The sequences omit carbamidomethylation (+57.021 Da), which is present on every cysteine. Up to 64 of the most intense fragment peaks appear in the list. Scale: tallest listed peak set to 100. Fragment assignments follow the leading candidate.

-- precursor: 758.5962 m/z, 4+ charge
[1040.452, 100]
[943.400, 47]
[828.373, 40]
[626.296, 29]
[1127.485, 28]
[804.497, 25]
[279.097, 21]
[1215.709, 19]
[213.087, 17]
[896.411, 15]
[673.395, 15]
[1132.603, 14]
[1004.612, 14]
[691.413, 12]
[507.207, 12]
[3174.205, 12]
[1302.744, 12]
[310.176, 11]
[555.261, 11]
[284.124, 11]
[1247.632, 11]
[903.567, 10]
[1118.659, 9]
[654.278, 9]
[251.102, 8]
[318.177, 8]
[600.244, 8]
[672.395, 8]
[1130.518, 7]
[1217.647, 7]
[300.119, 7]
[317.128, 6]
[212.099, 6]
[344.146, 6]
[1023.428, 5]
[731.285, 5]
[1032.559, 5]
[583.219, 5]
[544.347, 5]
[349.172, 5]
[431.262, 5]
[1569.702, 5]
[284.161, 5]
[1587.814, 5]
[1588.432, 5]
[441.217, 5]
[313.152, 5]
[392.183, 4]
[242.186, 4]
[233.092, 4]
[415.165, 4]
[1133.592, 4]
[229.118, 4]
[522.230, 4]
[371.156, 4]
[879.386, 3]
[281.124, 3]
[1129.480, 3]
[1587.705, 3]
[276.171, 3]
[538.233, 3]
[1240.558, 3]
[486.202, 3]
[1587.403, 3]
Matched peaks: y2 310.176; y3 441.217; y4 555.261; y5 626.296; y7 828.373; y8 943.400; y9 1040.452; y10 1127.485; y11 1240.558; b2 279.097; b3 392.183; b4 507.207; b5 654.278; b7 896.411; b9 1130.518; y4-NH3 538.233; y9-NH3 1023.428; b7-NH3 879.386; b14-H2O 1587.705; a2 251.102; internal-PD 213.087; internal-DL 229.118; internal-FK 276.171; internal-PDA 284.124; internal-SPD 300.119; internal-MAN 317.128; internal-DLD 344.146; internal-SPDA 371.156; internal-PDAM 415.165; internal-PDAMA 486.202; internal-PHSAE 522.230; internal-PDAMAN 600.244
Suggested sequence: YDLDFKNPHSAESTWLSPDAMANMYK
Certainty: near certain
Close rivals: -
Chemical formula: C135H195N33O43S2
Theoretical neutral mass: 3030.3528 Da
Bonds covered: 15 of 25
Observed mass: 3030.356 Da

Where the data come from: Derived from Schistosoma mansoni. Conditions of this sample: material: esophageal fragment; time: adult, 45 days after mouse infection. Digest: trypsin.